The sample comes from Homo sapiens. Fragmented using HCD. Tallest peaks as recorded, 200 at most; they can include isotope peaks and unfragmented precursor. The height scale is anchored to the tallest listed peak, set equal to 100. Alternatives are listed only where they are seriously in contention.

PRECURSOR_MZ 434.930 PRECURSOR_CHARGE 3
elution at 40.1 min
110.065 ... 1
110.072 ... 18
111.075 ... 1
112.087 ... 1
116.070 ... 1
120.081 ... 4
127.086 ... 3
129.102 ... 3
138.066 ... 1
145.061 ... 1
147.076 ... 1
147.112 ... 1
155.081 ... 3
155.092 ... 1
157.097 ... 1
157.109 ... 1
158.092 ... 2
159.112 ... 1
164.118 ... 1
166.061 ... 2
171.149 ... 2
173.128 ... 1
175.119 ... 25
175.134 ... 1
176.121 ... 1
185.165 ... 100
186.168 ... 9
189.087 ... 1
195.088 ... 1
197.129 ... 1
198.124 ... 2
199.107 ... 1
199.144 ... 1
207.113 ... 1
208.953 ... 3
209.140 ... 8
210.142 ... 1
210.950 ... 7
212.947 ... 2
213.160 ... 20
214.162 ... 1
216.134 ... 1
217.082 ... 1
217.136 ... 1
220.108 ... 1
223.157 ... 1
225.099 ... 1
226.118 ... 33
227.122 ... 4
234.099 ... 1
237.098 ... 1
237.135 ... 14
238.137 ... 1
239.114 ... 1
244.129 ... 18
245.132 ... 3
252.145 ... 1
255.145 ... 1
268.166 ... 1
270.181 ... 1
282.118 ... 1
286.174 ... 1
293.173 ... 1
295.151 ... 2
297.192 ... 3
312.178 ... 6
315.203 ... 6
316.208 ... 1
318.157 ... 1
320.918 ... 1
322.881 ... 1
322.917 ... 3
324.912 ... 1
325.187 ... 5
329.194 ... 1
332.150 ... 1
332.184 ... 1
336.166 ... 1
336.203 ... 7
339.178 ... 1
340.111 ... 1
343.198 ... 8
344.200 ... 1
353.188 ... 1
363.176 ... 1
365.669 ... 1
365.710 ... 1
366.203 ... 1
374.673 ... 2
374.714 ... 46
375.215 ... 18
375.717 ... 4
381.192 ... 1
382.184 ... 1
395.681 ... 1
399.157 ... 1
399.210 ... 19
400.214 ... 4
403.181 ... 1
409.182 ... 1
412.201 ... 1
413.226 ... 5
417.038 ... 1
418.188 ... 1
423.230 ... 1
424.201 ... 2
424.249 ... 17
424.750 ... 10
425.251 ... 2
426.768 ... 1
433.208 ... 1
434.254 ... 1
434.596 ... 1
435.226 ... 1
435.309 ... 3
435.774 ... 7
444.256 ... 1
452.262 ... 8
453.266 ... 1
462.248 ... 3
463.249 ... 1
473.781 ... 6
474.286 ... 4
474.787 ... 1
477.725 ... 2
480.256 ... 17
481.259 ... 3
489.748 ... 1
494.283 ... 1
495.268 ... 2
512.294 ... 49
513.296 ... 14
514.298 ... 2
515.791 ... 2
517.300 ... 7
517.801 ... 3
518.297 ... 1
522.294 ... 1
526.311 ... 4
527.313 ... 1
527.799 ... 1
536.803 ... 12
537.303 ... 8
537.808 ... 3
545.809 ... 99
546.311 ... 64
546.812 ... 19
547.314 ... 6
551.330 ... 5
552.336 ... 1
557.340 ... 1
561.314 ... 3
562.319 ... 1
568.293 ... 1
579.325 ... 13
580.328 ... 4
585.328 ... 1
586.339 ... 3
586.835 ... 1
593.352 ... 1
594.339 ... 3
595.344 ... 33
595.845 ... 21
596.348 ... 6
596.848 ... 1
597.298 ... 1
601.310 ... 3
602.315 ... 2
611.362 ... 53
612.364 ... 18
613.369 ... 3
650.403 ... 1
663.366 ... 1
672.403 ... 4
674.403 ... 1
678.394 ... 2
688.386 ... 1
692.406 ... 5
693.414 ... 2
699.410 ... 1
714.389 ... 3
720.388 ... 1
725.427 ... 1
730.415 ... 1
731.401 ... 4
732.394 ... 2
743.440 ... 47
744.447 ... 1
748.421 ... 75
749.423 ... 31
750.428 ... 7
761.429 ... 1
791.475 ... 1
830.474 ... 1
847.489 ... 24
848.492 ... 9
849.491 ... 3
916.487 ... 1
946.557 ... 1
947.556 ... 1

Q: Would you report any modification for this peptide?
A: No, none.

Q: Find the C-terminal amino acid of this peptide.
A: Arginine, R.

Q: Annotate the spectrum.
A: 185.165 a2, 545.809 y10^2, 748.421 y6, 546.311 y10^2 isotope, 611.362 y5, 512.294 y4, 374.714 y6^2, 595.344 y11^2, 226.118 internal VGS-H2O, 749.423 y6 isotope, 175.119 y1, 847.489 y7, 595.845 y11^2 isotope, 213.160 b2, 546.812 y10^2 2nd isotope, 399.210 y3, 244.129 internal VGS, 612.364 y5 isotope, 375.215 y6^2 isotope, 110.072 immonium H, 424.249 y7^2, 237.135 internal VH, 513.296 y4 isotope, 536.803 y10-H2O^2, 424.750 y7^2 isotope, 848.492 y7 isotope, 186.168 a2 isotope, 343.198 internal VGSV, 537.303 y10-H2O^2 isotope, 209.140 internal VH-CO, 517.300 y9^2, 336.203 internal VVH, 750.428 y6 2nd isotope, 473.781 y8^2, 596.348 y11^2 2nd isotope, 547.314 y10^2 3rd isotope, 312.178 y2, 692.406 b7, 400.214 y3 isotope, 375.717 y6^2 2nd isotope, 474.286 y8^2 isotope, 227.122 internal VGS-H2O isotope, 731.401 y6-NH3, 517.801 y9^2 isotope, 586.339 y11-H2O^2, 613.369 y5 2nd isotope, 594.339 y5-NH3, 129.102 internal VG-CO, 245.132 internal VGS isotope, 537.808 y10-H2O^2 2nd isotope, 849.491 y7 2nd isotope, 495.268 y4-NH3, 693.414 b7 isotope, 425.251 y7^2 2nd isotope, 514.298 y4 2nd isotope, 171.149 internal VV-CO, 295.151 y2-NH3, 158.092 y1-NH3, 382.184 y3-NH3, 214.162 b2 isotope, 238.137 internal VH isotope, 344.200 internal VGSV isotope, 199.144 internal VV, 946.557 y8, 225.099 internal SH, 270.181 b3, 593.352 y5-H2O, 596.848 y11^2 3rd isotope, 494.283 y4-H2O, 365.710 y6-H2O^2, 145.061 internal GS, 730.415 y6-H2O, 474.787 y8^2 2nd isotope, 947.556 y8 isotope, 268.166 internal SVV-H2O, 157.097 internal VG, 176.121 y1 isotope, 674.403 b7-H2O, 791.475 b8, 111.075 immonium H isotope, 366.203 y6-NH3^2, 157.109 y1-H2O, 210.142 internal VH-CO isotope, 112.087 immonium R-NH3, 286.174 internal SVV

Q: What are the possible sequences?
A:
* LVGSVVHVLSHR: high

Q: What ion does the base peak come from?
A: You are looking at a2 at m/z 185.165, which corresponds to the first 2 residues (LV), charge 1+, minus CO.

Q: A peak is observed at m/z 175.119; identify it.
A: Identity of m/z 175.119: y1 - the last residue (R), charge 1+.

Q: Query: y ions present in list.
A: y1, y2, y3, y4, y5, y6, y7, y8, y9, y10 and y11.

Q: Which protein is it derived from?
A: MTOR-associated protein MEAK7 (MEAK7, Q6P9B6), residues 133 to 144.